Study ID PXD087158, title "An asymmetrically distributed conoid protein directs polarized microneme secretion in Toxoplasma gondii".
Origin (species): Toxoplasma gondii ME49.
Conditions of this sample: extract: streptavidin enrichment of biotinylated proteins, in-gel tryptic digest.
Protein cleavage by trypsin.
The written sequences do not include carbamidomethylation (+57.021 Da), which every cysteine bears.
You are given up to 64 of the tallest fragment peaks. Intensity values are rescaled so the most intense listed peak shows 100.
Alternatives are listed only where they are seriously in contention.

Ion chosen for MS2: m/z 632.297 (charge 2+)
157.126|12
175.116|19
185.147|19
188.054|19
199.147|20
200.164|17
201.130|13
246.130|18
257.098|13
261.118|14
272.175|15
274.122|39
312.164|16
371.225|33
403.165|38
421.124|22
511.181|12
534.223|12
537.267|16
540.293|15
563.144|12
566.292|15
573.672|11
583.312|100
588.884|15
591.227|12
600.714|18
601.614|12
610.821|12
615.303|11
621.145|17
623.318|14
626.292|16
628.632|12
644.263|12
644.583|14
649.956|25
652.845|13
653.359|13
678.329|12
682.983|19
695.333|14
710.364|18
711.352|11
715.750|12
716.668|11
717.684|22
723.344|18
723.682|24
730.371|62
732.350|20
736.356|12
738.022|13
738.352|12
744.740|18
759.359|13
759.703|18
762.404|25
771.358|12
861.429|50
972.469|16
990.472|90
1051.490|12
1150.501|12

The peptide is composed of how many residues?
Number of residues: 10.

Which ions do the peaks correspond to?
y1 = 175.116, a2 = 246.130, y2 = 272.175, b2 = 274.122, b3 = 403.165, internal CEM = 421.124, y5-NH3 = 566.292, y7 = 861.429, y8-H2O = 972.469, y8 = 990.472, y9 = 1150.501

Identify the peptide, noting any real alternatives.
LCEMFPDVPR, probability 0.99

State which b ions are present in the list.
b2 and b3.